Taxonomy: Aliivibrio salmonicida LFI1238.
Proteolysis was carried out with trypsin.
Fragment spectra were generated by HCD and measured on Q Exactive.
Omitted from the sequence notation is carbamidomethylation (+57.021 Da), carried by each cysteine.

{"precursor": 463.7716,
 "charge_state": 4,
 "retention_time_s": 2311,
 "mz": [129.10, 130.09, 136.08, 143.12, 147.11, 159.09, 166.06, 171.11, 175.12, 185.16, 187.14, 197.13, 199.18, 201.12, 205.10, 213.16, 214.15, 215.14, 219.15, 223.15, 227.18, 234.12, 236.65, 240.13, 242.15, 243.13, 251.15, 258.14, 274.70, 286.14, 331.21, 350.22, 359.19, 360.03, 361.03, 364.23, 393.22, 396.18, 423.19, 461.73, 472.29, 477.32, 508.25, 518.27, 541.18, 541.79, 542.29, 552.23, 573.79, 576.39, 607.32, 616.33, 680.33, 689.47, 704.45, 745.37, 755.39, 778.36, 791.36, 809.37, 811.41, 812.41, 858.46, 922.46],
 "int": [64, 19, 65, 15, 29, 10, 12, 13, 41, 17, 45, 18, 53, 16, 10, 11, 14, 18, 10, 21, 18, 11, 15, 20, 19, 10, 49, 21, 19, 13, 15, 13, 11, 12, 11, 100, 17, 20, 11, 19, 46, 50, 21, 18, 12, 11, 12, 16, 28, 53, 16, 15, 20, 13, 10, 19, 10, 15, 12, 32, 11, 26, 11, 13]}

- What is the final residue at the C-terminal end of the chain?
  K (lysine).

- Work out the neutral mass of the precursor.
  1851.057 Da, found by subtracting 1.00728 from the m/z and multiplying the difference by 4.

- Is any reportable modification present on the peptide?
  Yes: oxidation on M13.

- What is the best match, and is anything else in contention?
  IIHIVIQLIEKEM[+15.9949]EK (confidence 0.99)

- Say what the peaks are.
  129.10 y1-H2O
130.09 y1-NH3
147.11 y1
199.18 a2
227.18 b2
258.14 y2-H2O
350.22 int HIV
359.19 y3-CH4SO
364.23 b3
396.18 y6-H2O 2+
423.19 y3
461.73 y7 2+
477.32 b4
518.27 y8 2+
552.23 y4
573.79 y9-NH3 2+
576.39 b5
616.33 y5-CH4SO
680.33 y5
689.47 b6
745.37 y6-CH4SO
791.36 y6-H2O
809.37 y6
858.46 y7-CH4SO
922.46 y7
Another precursor seems to contribute: LGFVDFAR/2 at m/z 462.75, with b2 171.11, y1 175.12, y3 393.22, y4 508.25, y5 607.32, y7 811.41